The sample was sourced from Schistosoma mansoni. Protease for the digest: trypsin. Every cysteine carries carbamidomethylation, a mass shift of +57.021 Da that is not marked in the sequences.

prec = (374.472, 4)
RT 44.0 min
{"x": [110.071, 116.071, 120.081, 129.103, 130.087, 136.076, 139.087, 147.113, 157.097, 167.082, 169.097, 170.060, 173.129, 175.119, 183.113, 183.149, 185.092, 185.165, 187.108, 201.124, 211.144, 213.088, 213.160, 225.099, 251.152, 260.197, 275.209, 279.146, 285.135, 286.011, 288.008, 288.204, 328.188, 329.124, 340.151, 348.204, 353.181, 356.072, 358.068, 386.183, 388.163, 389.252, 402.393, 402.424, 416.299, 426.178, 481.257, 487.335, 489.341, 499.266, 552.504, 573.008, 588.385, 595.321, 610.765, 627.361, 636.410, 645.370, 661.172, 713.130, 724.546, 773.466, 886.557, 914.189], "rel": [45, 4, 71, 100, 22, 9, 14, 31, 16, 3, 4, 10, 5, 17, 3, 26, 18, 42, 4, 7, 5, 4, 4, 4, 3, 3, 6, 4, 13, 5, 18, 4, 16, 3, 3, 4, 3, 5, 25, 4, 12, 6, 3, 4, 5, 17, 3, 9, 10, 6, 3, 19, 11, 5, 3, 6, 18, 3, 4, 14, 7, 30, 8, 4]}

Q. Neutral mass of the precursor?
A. Neutral mass: 1493.859 Da; formula: (m/z − 1.00728) × 4.

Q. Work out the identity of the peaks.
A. y(1) (147.113), y(2) (275.209), y(4) (489.341), y(5) (636.410), y(6) (773.466), y(7) (886.557), b(2) (213.160), b(3) (328.188), y(1)-H2O (129.103), y(1)-NH3 (130.087), a(2) (185.165), int PIH (348.204), int HFT (386.183), int IHFT (499.266), imm H (110.071), imm F (120.081)

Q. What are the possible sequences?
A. LVDPSPIHFTLKK (prob. 99%)

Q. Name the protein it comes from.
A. TROVE domain-containing protein (A0A5K4F375), residues 210 to 222; it is shared, with other genes numbering 2.